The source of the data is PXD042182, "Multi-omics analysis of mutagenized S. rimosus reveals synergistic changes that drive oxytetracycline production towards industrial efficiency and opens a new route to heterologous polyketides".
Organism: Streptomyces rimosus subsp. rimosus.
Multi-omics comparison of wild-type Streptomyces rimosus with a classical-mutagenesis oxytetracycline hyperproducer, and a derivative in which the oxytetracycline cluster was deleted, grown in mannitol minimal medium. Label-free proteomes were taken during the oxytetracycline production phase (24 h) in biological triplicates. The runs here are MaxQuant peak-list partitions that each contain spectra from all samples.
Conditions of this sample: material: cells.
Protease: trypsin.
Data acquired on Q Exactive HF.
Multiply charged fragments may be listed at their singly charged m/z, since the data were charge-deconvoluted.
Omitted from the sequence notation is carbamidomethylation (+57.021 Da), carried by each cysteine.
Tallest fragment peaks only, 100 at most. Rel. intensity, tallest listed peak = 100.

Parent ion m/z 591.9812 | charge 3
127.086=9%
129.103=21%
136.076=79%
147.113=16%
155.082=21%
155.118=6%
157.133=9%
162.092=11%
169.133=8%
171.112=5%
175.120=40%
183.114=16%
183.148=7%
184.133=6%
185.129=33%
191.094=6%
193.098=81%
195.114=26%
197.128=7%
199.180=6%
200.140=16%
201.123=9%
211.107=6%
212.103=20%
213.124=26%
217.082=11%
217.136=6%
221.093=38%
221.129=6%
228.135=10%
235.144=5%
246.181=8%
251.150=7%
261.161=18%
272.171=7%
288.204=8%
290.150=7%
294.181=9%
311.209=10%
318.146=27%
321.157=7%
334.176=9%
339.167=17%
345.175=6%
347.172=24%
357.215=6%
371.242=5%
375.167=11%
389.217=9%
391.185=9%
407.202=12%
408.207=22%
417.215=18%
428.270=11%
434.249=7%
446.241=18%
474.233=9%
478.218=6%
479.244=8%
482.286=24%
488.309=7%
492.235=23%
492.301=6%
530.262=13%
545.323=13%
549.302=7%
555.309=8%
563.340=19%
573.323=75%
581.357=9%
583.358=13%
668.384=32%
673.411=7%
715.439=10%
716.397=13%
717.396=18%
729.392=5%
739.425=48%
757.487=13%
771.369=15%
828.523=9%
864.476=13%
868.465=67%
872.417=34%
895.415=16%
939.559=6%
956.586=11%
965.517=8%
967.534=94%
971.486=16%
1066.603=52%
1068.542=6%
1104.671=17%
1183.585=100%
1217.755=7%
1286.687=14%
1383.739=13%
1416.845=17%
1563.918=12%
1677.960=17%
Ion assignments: {"136.08": "Y immonium", "175.12": "y1", "193.10": "a2", "212.10": "GPG internal", "221.09": "b2", "288.20": "y2", "318.15": "PGY internal", "334.18": "b3", "375.17": "GPGY internal", "417.22": "PGYV internal", "482.29": "y4", "581.36": "y5", "668.38": "y6", "739.43": "y7", "868.47": "y8", "967.53": "y9", "1066.60": "y10", "1286.69": "y12", "1383.74": "y13"}
Candidate sequences:
1. GYLGPGYVVEASVGHIR	99%
Modifications: none; Chemical formula: C81H124N22O23; Matched intensity: 38%; Backbone bonds with an ion: 13 of 16; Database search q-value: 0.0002; Species: Streptomyces rimosus; Order not fixed by the main ion series: G1-Y2, G6-Y7, G14-H15